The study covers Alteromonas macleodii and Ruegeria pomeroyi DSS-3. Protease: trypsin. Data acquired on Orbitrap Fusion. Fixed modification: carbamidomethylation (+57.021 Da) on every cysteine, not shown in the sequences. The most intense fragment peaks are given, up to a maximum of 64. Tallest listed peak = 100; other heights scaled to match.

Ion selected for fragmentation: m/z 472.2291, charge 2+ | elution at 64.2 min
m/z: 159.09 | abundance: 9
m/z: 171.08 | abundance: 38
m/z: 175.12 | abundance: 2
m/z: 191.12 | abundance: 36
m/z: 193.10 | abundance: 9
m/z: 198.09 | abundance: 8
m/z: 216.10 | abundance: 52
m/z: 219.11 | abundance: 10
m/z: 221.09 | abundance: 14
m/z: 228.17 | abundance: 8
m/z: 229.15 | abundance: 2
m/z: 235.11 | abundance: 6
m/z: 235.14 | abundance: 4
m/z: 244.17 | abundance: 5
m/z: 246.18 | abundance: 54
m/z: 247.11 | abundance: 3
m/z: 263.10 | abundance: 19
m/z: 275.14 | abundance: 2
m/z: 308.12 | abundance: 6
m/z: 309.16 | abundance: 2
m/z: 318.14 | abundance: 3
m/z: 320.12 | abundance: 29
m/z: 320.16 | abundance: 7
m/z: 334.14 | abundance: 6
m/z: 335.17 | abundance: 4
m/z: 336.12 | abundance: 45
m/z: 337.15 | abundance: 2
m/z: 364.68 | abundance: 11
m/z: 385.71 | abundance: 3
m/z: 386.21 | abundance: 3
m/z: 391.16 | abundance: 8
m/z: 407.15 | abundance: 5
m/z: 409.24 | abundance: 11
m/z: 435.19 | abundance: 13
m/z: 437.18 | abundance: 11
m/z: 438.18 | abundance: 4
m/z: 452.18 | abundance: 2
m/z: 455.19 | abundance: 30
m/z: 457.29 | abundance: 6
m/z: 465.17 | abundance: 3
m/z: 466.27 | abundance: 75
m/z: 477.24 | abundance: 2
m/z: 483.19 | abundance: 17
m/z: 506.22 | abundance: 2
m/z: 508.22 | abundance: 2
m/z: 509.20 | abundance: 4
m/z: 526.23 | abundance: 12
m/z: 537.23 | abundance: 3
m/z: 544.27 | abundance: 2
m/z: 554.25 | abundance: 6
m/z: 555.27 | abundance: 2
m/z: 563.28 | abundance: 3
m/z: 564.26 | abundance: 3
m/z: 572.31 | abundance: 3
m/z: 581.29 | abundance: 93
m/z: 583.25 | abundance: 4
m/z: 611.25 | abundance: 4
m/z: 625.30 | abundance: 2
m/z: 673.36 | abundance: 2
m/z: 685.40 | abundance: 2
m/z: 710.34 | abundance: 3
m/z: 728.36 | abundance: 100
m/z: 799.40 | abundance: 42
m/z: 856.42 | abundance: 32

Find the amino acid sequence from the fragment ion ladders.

Charge 2+ and m/z 472.2291 put the neutral mass of the precursor at 942.444 Da.

The y ions, taken from the C-terminus, build up from water plus a proton (19.018):
y2 246.18: +227.16 = perhaps K + V (order unknown)
y3 409.24: +163.06 = Y
y4 466.27: +57.03 = G
y5 581.29: +115.02 = D
y6 728.36: +147.07 = F
y7 799.40: +71.04 = A
y8 856.42: +57.02 = G
Gap between the last y ion and the whole peptide (MH+): 87.03 = S

Reading, N- to C-terminus: SGAFDGY(227.16 Da) (unresolved stretches are given as masses).

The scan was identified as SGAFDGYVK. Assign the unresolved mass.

VK weighs 227.163, for the gap of 227.16.
Total: 942.445 Da calculated, 942.444 Da from the precursor.

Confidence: 99%
Fragment annotation: 191.12 -> int AF-28, 193.10 -> int GY-28, 198.09 -> b3-18, 216.10 -> b3, 219.11 -> int AF, 221.09 -> int GY, 228.17 -> y2-18, 229.15 -> y2-17, 235.11 -> int FD-28, 246.18 -> y2, 263.10 -> int FD, 320.12 -> int FDG, 320.16 -> int GYV, 334.14 -> int AFD, 336.12 -> int DGY, 364.68 -> y6^2, 391.16 -> int GAFD, 409.24 -> y3, 435.19 -> int DGYV, 466.27 -> y4, 483.19 -> int FDGY, 563.28 -> y5-18, 564.26 -> y5-17, 581.29 -> y5, 710.34 -> y6-18, 728.36 -> y6, 799.40 -> y7, 856.42 -> y8